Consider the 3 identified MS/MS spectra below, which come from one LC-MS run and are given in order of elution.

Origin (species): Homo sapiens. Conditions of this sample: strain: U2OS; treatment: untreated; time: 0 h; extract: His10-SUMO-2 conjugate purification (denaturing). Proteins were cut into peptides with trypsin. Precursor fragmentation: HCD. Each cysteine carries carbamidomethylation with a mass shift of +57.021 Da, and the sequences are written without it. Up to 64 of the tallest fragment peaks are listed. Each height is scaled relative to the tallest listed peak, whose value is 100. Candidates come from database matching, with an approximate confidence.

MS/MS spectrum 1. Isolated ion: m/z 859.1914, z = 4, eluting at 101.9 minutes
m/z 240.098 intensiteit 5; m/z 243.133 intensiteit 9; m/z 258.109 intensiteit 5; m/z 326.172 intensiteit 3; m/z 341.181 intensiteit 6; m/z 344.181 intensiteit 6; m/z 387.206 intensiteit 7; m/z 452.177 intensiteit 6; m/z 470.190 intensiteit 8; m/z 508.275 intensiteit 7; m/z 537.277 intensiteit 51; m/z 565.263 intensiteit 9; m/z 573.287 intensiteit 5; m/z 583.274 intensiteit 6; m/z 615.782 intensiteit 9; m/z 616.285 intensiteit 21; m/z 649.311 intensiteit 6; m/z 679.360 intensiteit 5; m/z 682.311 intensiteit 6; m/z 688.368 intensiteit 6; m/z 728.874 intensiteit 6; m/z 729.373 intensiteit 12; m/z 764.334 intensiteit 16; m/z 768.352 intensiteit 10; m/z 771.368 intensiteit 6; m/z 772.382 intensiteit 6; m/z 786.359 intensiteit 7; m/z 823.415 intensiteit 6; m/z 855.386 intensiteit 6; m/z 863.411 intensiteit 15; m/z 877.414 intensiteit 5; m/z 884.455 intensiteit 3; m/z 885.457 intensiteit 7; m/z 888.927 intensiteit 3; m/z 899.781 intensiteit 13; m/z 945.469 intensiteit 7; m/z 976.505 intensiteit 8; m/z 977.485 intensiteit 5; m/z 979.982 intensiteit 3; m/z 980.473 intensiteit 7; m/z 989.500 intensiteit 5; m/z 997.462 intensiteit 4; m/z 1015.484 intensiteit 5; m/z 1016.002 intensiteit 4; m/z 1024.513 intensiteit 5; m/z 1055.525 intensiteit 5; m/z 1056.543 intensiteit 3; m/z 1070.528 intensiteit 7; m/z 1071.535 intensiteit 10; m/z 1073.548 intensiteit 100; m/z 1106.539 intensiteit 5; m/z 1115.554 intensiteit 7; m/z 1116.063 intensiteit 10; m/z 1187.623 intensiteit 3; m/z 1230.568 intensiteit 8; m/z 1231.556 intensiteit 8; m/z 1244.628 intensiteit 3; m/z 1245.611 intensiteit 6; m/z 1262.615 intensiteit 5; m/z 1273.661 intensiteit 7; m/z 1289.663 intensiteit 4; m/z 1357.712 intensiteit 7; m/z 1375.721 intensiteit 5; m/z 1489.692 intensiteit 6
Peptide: EQETINASPIQQGGHSVISAISLPLVDQDGTTK
Probability correct: 90%
Backbone bonds with an ion: 10 of 32
Fragment annotation:
m/z 240.098 intensiteit 5 b_2-H2O; m/z 243.133 intensiteit 9 ?; m/z 258.109 intensiteit 5 b_2; m/z 326.172 intensiteit 3 int ETI-H2O; m/z 341.181 intensiteit 6 ?; m/z 344.181 intensiteit 6 int ETI; m/z 387.206 intensiteit 7 ?; m/z 452.177 intensiteit 6 ?; m/z 470.190 intensiteit 8 b_4-H2O; m/z 508.275 intensiteit 7 ?; m/z 537.277 intensiteit 51 y_10++; m/z 565.263 intensiteit 9 ?; m/z 573.287 intensiteit 5 ?; m/z 583.274 intensiteit 6 b_5-H2O; m/z 615.782 intensiteit 9 ?; m/z 616.285 intensiteit 21 ?; m/z 649.311 intensiteit 6 y_6; m/z 679.360 intensiteit 5 ?; m/z 682.311 intensiteit 6 ?; m/z 688.368 intensiteit 6 ?; m/z 728.874 intensiteit 6 ?; m/z 729.373 intensiteit 12 ?; m/z 764.334 intensiteit 16 y_7; m/z 768.352 intensiteit 10 b_7-H2O; m/z 771.368 intensiteit 6 ?; m/z 772.382 intensiteit 6 ?; m/z 786.359 intensiteit 7 b_7; m/z 823.415 intensiteit 6 ?; m/z 855.386 intensiteit 6 b_8-H2O; m/z 863.411 intensiteit 15 y_8; m/z 877.414 intensiteit 5 ?; m/z 884.455 intensiteit 3 ?; m/z 885.457 intensiteit 7 ?; m/z 888.927 intensiteit 3 b_17++; m/z 899.781 intensiteit 13 ?; m/z 945.469 intensiteit 7 b_18++; m/z 976.505 intensiteit 8 ?; m/z 977.485 intensiteit 5 ?; m/z 979.982 intensiteit 3 b_19-H2O++; m/z 980.473 intensiteit 7 b_19-NH3++; m/z 989.500 intensiteit 5 ?; m/z 997.462 intensiteit 4 ?; m/z 1015.484 intensiteit 5 ?; m/z 1016.002 intensiteit 4 b_20-NH3++; m/z 1024.513 intensiteit 5 b_20++; m/z 1055.525 intensiteit 5 y_10-H2O; m/z 1056.543 intensiteit 3 ?; m/z 1070.528 intensiteit 7 ?; m/z 1071.535 intensiteit 10 ?; m/z 1073.548 intensiteit 100 y_10; m/z 1106.539 intensiteit 5 ?; m/z 1115.554 intensiteit 7 b_22-H2O++; m/z 1116.063 intensiteit 10 b_22-H2O++ isotope; m/z 1187.623 intensiteit 3 ?; m/z 1230.568 intensiteit 8 ?; m/z 1231.556 intensiteit 8 ?; m/z 1244.628 intensiteit 3 ?; m/z 1245.611 intensiteit 6 ?; m/z 1262.615 intensiteit 5 ?; m/z 1273.661 intensiteit 7 y_12; m/z 1289.663 intensiteit 4 ?; m/z 1357.712 intensiteit 7 ?; m/z 1375.721 intensiteit 5 ?; m/z 1489.692 intensiteit 6 ?

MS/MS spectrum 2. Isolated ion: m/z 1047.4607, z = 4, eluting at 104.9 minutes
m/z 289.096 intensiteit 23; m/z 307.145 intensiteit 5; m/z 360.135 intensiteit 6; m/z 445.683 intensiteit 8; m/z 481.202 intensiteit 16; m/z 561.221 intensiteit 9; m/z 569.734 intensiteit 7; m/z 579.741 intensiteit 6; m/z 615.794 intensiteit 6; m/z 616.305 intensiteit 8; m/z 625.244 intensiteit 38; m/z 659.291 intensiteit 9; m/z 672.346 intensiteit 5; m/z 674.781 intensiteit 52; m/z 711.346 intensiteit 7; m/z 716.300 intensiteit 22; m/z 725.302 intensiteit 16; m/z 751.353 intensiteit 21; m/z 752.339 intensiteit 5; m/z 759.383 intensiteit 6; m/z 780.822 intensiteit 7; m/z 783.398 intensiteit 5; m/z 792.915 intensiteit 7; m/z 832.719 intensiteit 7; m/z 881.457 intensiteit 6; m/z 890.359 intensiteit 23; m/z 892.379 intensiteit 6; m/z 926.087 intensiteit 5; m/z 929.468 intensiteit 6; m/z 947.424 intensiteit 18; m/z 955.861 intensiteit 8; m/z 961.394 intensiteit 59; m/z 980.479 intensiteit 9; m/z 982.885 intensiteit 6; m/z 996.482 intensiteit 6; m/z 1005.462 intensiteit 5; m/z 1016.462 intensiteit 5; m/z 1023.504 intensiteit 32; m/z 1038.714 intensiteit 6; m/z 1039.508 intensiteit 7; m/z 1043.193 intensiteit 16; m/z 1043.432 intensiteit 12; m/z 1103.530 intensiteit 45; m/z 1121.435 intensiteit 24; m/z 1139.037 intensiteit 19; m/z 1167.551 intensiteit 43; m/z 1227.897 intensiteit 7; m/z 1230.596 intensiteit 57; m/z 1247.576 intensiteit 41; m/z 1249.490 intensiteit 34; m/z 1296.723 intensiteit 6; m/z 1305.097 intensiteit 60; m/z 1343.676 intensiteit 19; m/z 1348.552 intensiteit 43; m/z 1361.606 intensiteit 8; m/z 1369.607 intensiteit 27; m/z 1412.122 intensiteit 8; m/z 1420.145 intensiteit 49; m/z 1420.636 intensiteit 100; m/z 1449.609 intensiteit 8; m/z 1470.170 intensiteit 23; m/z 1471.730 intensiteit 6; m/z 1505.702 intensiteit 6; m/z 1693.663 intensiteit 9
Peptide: RVGCGECAACQVTEDCGACSTCLLQLPHDVASGLFCK
Probability correct: 99%
Backbone bonds with an ion: 22 of 36
Fragment annotation:
m/z 289.096 intensiteit 23 int CQ; m/z 307.145 intensiteit 5 y_2; m/z 360.135 intensiteit 6 int ACQ; m/z 445.683 intensiteit 8 b_8++; m/z 481.202 intensiteit 16 b_9++; m/z 561.221 intensiteit 9 b_10++; m/z 569.734 intensiteit 7 ?; m/z 579.741 intensiteit 6 ?; m/z 615.794 intensiteit 6 y_11++; m/z 616.305 intensiteit 8 ?; m/z 625.244 intensiteit 38 b_11++; m/z 659.291 intensiteit 9 b_6; m/z 672.346 intensiteit 5 y_12++; m/z 674.781 intensiteit 52 b_12++; m/z 711.346 intensiteit 7 y_6; m/z 716.300 intensiteit 22 b_13-H2O++; m/z 725.302 intensiteit 16 b_13++; m/z 751.353 intensiteit 21 ?; m/z 752.339 intensiteit 5 ?; m/z 759.383 intensiteit 6 ?; m/z 780.822 intensiteit 7 b_14-H2O++; m/z 783.398 intensiteit 5 ?; m/z 792.915 intensiteit 7 y_14++; m/z 832.719 intensiteit 7 ?; m/z 881.457 intensiteit 6 y_8; m/z 890.359 intensiteit 23 b_8; m/z 892.379 intensiteit 6 ?; m/z 926.087 intensiteit 5 ?; m/z 929.468 intensiteit 6 y_16++; m/z 947.424 intensiteit 18 ?; m/z 955.861 intensiteit 8 b_17++; m/z 961.394 intensiteit 59 b_9; m/z 980.479 intensiteit 9 ?; m/z 982.885 intensiteit 6 b_18-NH3++; m/z 996.482 intensiteit 6 y_9; m/z 1005.462 intensiteit 5 ?; m/z 1016.462 intensiteit 5 ?; m/z 1023.504 intensiteit 32 y_18++; m/z 1038.714 intensiteit 6 ?; m/z 1039.508 intensiteit 7 ?; m/z 1043.193 intensiteit 16 precursor-NH3++++; m/z 1043.432 intensiteit 12 ?; m/z 1103.530 intensiteit 45 y_19++; m/z 1121.435 intensiteit 24 b_10; m/z 1139.037 intensiteit 19 y_20++; m/z 1167.551 intensiteit 43 y_21++; m/z 1227.897 intensiteit 7 ?; m/z 1230.596 intensiteit 57 y_11; m/z 1247.576 intensiteit 41 y_22++; m/z 1249.490 intensiteit 34 b_11; m/z 1296.723 intensiteit 6 ?; m/z 1305.097 intensiteit 60 y_23++; m/z 1343.676 intensiteit 19 y_12; m/z 1348.552 intensiteit 43 b_12; m/z 1361.606 intensiteit 8 ?; m/z 1369.607 intensiteit 27 y_24++; m/z 1412.122 intensiteit 8 ?; m/z 1420.145 intensiteit 49 y_25++; m/z 1420.636 intensiteit 100 y_25++ isotope; m/z 1449.609 intensiteit 8 b_13; m/z 1470.170 intensiteit 23 ?; m/z 1471.730 intensiteit 6 y_13; m/z 1505.702 intensiteit 6 ?; m/z 1693.663 intensiteit 9 b_15

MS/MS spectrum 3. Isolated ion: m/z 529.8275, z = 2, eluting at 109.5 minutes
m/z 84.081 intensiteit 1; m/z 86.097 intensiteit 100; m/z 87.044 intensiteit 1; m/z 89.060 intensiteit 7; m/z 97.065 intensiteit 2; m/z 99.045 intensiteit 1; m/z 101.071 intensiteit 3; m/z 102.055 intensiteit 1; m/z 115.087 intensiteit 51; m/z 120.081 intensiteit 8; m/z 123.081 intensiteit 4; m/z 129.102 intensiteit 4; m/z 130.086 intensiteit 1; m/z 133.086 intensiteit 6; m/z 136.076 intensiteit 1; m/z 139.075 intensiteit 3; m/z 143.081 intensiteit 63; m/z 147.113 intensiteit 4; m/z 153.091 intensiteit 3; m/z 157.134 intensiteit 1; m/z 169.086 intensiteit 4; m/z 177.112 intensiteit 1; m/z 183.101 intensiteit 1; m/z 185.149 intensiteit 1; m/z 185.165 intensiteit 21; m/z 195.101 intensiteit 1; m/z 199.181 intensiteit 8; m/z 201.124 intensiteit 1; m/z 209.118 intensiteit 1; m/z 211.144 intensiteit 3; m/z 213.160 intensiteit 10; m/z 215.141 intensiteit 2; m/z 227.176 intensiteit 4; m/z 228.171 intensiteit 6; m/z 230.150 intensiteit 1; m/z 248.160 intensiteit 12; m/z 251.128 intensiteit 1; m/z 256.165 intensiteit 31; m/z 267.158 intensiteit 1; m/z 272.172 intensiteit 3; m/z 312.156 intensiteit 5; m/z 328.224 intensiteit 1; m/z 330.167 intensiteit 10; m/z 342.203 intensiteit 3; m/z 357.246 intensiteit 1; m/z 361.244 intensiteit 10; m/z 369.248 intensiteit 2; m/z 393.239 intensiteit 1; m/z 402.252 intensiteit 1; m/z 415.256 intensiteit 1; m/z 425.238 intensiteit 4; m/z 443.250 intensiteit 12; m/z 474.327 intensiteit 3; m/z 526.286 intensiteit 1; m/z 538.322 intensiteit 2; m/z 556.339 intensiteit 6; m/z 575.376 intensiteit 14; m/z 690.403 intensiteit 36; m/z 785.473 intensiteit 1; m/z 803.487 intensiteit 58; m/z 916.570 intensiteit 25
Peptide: [+43.0058]-VIIDTLITK
Probability correct: 99%
Backbone bonds with an ion: 8 of 8
Fragment annotation:
m/z 84.081 intensiteit 1 imm. K-NH3; m/z 86.097 intensiteit 100 imm. L/I; m/z 87.044 intensiteit 1 ?; m/z 89.060 intensiteit 7 ?; m/z 97.065 intensiteit 2 ?; m/z 99.045 intensiteit 1 ?; m/z 101.071 intensiteit 3 ?; m/z 102.055 intensiteit 1 ?; m/z 115.087 intensiteit 51 a_1; m/z 120.081 intensiteit 8 ?; m/z 123.081 intensiteit 4 ?; m/z 129.102 intensiteit 4 y_1-H2O; m/z 130.086 intensiteit 1 y_1-NH3; m/z 133.086 intensiteit 6 ?; m/z 136.076 intensiteit 1 ?; m/z 139.075 intensiteit 3 ?; m/z 143.081 intensiteit 63 b_1; m/z 147.113 intensiteit 4 y_1; m/z 153.091 intensiteit 3 ?; m/z 157.134 intensiteit 1 ?; m/z 169.086 intensiteit 4 ?; m/z 177.112 intensiteit 1 ?; m/z 183.101 intensiteit 1 ?; m/z 185.149 intensiteit 1 ?; m/z 185.165 intensiteit 21 ?; m/z 195.101 intensiteit 1 ?; m/z 199.181 intensiteit 8 int II-CO; m/z 201.124 intensiteit 1 ?; m/z 209.118 intensiteit 1 ?; m/z 211.144 intensiteit 3 ?; m/z 213.160 intensiteit 10 ?; m/z 215.141 intensiteit 2 ?; m/z 227.176 intensiteit 4 int II; m/z 228.171 intensiteit 6 a_2; m/z 230.150 intensiteit 1 y_2-H2O; m/z 248.160 intensiteit 12 y_2; m/z 251.128 intensiteit 1 ?; m/z 256.165 intensiteit 31 b_2; m/z 267.158 intensiteit 1 ?; m/z 272.172 intensiteit 3 ?; m/z 312.156 intensiteit 5 int IDT-H2O; m/z 328.224 intensiteit 1 int TLI; m/z 330.167 intensiteit 10 int IDT; m/z 342.203 intensiteit 3 int IID; m/z 357.246 intensiteit 1 ?; m/z 361.244 intensiteit 10 y_3; m/z 369.248 intensiteit 2 b_3; m/z 393.239 intensiteit 1 y_7-H2O++; m/z 402.252 intensiteit 1 ?; m/z 415.256 intensiteit 1 ?; m/z 425.238 intensiteit 4 ?; m/z 443.250 intensiteit 12 int IIDT; m/z 474.327 intensiteit 3 y_4; m/z 526.286 intensiteit 1 ?; m/z 538.322 intensiteit 2 ?; m/z 556.339 intensiteit 6 ?; m/z 575.376 intensiteit 14 y_5; m/z 690.403 intensiteit 36 y_6; m/z 785.473 intensiteit 1 y_7-H2O; m/z 803.487 intensiteit 58 y_7; m/z 916.570 intensiteit 25 y_8